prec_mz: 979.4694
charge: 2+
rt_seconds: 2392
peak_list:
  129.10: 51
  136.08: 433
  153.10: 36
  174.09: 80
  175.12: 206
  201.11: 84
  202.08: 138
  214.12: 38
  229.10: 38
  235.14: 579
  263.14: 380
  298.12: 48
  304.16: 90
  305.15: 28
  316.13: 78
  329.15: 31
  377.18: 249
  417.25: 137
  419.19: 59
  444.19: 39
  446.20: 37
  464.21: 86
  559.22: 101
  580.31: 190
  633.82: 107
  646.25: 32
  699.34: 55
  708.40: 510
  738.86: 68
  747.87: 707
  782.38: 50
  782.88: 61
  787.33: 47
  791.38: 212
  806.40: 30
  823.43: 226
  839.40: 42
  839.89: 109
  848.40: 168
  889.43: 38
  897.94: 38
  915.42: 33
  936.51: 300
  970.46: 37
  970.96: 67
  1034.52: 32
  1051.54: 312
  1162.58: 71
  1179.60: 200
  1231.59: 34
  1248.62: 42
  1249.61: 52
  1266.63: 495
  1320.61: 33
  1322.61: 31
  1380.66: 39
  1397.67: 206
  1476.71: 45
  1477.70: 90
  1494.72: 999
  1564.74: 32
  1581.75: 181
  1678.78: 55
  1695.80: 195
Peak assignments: y1 at 175.12, y2 at 304.16, y3 at 417.25, y4 at 580.31, y5 at 708.40, y6 at 823.43, y7 at 936.51, y8 at 1051.54, y9 at 1179.60, y10 at 1266.63, y10 2+ at 633.82, y11 at 1397.67, y11 2+ at 699.34, y12 at 1494.72, y12 2+ at 747.87, y13 at 1581.75, y13 2+ at 791.38, y14 at 1695.80, y14 2+ at 848.40, y15 2+ at 897.94, b2 at 263.14, b3 at 377.18, b4 at 464.21, y6-NH3 at 806.40, y8-NH3 at 1034.52, y9-NH3 at 1162.58, y10-H2O at 1248.62, y10-NH3 at 1249.61, y11-NH3 at 1380.66, y12-H2O at 1476.71, y12-NH3 at 1477.70, y12-H2O 2+ at 738.86, y13-NH3 at 1564.74, y13-H2O 2+ at 782.38, y13-NH3 2+ at 782.88, y14-NH3 at 1678.78, y14-H2O 2+ at 839.40, y14-NH3 2+ at 839.89, y15-NH3 2+ at 889.43, b4-H2O at 446.20, a2 at 235.14, parent-H2O 2+ at 970.46, parent-NH3 2+ at 970.96, int. NS-CO at 174.09, int. PM-CO at 201.11, int. NS at 202.08, int. VN at 214.12, int. PM at 229.10, int. SPM-H2O at 298.12, int. SPM at 316.13, int. PMSQ at 444.19, int. PMSQD at 559.22, Y immonium at 136.08
Peptide candidates:
* YVNSPMSQDIDKYIER (very high, 99%)
Modified residues: none | Formula: C85H132N22O29S | Monoisotopic mass: 1956.9251 Da | Mass error: -0.4 ppm | Matched intensity: 96% | Bonds covered: 15 of 15

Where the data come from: The sample was prepared from Prevotella intermedia ATCC 25611 = DSM 20706. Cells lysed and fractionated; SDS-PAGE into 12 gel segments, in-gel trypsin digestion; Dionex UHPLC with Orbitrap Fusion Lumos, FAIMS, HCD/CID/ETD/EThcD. Sample details: strain: ATCC 25611. The digestion used trypsin. Instrument used: Orbitrap Fusion Lumos.